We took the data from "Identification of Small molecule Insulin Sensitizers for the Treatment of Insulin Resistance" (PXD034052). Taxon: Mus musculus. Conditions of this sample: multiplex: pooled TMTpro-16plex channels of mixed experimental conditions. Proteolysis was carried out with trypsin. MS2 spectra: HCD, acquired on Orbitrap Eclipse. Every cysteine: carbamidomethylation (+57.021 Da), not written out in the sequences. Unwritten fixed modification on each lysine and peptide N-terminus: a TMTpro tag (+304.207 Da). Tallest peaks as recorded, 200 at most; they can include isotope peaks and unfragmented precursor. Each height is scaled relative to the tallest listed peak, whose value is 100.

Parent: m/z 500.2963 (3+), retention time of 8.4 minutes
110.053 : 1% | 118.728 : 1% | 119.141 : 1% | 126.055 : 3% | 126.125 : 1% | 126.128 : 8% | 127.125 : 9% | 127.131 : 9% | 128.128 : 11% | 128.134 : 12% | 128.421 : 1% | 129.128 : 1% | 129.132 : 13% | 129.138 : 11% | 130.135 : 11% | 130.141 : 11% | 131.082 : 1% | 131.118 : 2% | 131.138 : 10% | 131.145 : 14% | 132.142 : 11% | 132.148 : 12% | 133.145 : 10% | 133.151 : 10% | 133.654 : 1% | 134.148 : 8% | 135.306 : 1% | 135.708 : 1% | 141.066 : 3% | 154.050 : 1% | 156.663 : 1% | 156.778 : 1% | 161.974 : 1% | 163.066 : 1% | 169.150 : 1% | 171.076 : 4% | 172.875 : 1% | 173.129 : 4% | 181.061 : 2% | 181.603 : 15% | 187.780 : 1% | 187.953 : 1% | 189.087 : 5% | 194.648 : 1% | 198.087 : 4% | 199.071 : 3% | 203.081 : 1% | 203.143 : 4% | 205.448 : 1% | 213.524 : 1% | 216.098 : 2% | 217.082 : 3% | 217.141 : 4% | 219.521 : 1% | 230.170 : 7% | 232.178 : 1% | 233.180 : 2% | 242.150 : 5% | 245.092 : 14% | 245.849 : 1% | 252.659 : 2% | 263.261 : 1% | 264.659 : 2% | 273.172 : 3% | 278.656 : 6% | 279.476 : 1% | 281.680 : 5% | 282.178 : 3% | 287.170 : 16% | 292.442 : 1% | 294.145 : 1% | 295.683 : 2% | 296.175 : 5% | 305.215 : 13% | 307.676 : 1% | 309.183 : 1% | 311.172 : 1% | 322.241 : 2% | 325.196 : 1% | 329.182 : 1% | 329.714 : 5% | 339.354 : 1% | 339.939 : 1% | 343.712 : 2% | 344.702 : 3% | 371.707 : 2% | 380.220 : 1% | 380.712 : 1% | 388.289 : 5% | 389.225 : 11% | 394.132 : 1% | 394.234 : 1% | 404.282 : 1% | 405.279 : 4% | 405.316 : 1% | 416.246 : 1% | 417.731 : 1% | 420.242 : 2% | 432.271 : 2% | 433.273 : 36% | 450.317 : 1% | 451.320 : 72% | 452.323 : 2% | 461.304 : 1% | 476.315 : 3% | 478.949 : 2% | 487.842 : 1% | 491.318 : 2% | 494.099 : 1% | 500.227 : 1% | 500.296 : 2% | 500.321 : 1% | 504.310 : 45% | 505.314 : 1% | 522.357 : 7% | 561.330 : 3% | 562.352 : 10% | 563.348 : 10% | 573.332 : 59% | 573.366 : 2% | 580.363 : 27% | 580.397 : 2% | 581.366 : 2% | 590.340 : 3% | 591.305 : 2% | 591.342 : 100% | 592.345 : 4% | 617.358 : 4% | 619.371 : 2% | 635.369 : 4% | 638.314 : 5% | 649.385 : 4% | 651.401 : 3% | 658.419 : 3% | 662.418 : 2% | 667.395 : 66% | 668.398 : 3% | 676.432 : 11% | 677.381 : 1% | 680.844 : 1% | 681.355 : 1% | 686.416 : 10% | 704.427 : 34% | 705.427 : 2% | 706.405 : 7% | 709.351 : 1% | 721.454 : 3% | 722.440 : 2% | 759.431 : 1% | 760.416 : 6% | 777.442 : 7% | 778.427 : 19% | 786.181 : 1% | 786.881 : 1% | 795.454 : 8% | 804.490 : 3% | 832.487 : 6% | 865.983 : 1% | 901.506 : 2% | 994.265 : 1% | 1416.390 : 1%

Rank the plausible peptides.
1) QASLQSEK (99%)

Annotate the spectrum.
451.320	y1
580.363	y2
667.395	y3
795.454	y4
433.273	b1
504.310	b2
591.342	b3
704.427	b4
832.487	b5
562.352	y2-H2O
281.680	y2-H2O^2
649.385	y3-H2O
325.196	y3-H2O^2
777.442	y4-H2O
778.427	y4-NH3
389.225	y4-H2O^2
573.332	b3-H2O
686.416	b4-H2O
901.506	b6-H2O
405.279	a1
476.315	a2
563.348	a3
676.432	a4
804.490	a5
500.296	parent^3
189.087	int SE-CO
198.087	int QS-H2O
199.071	int SE-H2O
216.098	int QS
217.082	int SE
242.150	int LQ
311.172	int SLQ-H2O
329.182	int SLQ
305.215	whole tag
126.125	reporter ion
126.128	reporter ion
127.125	reporter ion
127.131	reporter ion
128.128	reporter ion
128.134	reporter ion
129.128	reporter ion
129.132	reporter ion
129.138	reporter ion
130.135	reporter ion
130.141	reporter ion
131.138	reporter ion
131.145	reporter ion
132.142	reporter ion
132.148	reporter ion
133.145	reporter ion
133.151	reporter ion
134.148	reporter ion
452.323	y1 13C
505.314	b2 13C
581.366	y2 13C
592.345	b3 13C
668.398	y3 13C
705.427	b4 13C

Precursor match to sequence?
Using the theoretical m/z of 500.2955, one obtains an error of +1.5 ppm.

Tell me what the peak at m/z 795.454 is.
The m/z 795.454 peak is y4, meaning the last 4 residues (QSEK), charge 1+.

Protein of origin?
Melanoma inhibitory activity protein 2 (Mia2, Q91ZV0), residues 956 to 963.

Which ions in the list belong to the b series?
b1, b2, b3, b4 and b5.